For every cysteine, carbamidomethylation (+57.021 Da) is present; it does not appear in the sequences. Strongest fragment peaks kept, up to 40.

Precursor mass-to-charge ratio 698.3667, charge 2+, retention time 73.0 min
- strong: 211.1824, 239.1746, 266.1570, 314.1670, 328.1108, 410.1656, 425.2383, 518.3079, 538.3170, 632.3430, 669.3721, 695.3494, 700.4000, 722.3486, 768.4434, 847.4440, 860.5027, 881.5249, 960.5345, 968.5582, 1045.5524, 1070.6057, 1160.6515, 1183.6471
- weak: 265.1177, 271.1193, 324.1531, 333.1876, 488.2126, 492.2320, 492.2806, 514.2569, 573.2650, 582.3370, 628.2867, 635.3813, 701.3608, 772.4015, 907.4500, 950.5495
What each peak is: 968.56 (y8); 881.52 (y7); 768.44 (y6); 669.37 (y5); 410.17 (b4-H2O); 632.34 (y11-NH3(2+)); 1183.65 (y10); 582.34 (y4); 950.55 (y8-H2O); 628.29 (b6)
ID: DPNTSLVSFLFR
Certainty: 99%
Close rivals: -
Mods: none
Molecular formula: C64H98N16O19
Theoretical neutral mass: 1394.7194 Da
Error: -0.4 ppm
Bond coverage: 6 of 11

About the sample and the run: The biological source of the sample is Arabidopsis thaliana. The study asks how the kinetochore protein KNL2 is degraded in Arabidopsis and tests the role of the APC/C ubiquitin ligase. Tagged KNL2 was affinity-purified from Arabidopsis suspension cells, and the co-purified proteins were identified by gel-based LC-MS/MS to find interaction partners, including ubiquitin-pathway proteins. Experimental condition: extract: IgG bead affinity purification, in-gel tryptic digest. Digest: trypsin. Spectra from maXis.